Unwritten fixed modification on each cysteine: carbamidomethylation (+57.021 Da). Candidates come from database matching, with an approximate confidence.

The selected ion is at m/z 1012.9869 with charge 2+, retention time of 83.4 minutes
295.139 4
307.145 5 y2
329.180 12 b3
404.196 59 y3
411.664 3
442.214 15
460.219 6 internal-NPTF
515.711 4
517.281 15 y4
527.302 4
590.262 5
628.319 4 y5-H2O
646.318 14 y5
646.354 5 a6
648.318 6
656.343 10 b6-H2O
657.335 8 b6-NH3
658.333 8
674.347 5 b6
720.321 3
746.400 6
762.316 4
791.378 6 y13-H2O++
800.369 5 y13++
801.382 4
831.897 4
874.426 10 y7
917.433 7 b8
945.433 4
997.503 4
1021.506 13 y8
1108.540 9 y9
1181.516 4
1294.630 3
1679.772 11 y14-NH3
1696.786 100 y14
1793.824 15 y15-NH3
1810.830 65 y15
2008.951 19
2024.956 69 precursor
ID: TLNPTFNESFEVELPCK 0.99
Modifications: only the fixed ones
Precursor mass error: +1.6 ppm
Backbone bonds with an ion: 11 of 16
Protein: Uncharacterized protein PYUK71.03c (SPAPYUK71.03c, Q9UT00)
Position in protein: 1080-1096
Organism: Schizosaccharomyces pombe
Neutral mass: 2023.959 Da

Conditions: Source organism: Schizosaccharomyces pombe 927. Recorded for this sample: material: mitochondria; extract: anti-cMyc immunoprecipitate. The digesting enzyme was trypsin. The instrument was timsTOF Pro.